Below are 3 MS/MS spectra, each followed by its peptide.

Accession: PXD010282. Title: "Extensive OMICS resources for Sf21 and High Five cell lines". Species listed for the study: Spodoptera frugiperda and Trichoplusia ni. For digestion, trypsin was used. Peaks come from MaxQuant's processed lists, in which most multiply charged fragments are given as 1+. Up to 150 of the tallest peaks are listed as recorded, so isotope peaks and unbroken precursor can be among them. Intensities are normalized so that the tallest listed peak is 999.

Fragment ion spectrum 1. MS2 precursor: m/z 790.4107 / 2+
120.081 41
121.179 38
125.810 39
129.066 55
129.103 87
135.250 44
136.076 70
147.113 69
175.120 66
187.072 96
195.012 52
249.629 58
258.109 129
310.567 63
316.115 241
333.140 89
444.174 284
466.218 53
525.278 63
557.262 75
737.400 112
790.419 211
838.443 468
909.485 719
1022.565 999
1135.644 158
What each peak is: 1022.565 y9+; 909.485 y8+; 838.443 y7+; 444.174 b4+; 316.115 b3+; 1135.644 y10+; 258.109 internal EQ; 737.400 y6+; 187.072 b2+; 557.262 b5+; 136.076 imm Y; 175.120 y1+
Leading candidate: DAEQILATSLYQAR selected as M+1, probability 0.99

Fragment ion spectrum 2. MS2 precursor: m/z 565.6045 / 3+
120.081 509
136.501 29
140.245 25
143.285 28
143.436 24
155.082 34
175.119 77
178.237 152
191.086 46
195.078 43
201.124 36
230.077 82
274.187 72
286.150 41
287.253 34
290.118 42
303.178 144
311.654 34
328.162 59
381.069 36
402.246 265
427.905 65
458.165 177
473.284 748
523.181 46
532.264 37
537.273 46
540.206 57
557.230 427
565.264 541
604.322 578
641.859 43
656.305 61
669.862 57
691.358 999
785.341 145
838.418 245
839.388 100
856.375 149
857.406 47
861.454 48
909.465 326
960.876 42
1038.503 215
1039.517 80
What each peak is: 691.358 y6+; 473.284 y4+; 604.322 y5+; 120.081 imm F; 557.230 b5+; 909.465 y8+; 402.246 y3+; 838.418 y7+; 1038.503 y9+; 458.165 b4+; 856.375 b8+; 785.341 b7+; 303.178 y2+; 230.077 b2+; 175.119 y1+; 656.305 b6+; 328.162 internal NNV; 540.206 b5-NH3+; 290.118 internal SMA; 286.150 y2-NH3+
Leading candidate: NDNNVVEAFSMAVQR selected as M+1, probability 0.99

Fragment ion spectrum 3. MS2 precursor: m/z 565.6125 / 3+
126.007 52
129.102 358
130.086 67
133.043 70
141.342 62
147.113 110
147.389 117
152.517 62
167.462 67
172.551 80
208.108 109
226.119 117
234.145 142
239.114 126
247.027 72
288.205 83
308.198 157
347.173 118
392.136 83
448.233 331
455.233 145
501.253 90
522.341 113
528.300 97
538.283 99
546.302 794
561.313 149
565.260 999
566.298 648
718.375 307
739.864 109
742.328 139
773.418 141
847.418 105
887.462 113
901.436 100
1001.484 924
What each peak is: 1001.484 y9+; 546.302 b5+; 129.102 y1-H2O+; 718.375 y6+; 308.198 internal PPL; 455.233 internal PPLM[Oxidation]; 239.114 b2+; 347.173 b6++; 147.113 y1+; 208.108 b4-H2O++; 847.418 b8+; 528.300 b5-H2O+; 501.253 y9++; 130.086 y1-NH3+
Leading candidate: HTPPLM[Oxidation]PGESLDQQK selected as M+1, probability 0.90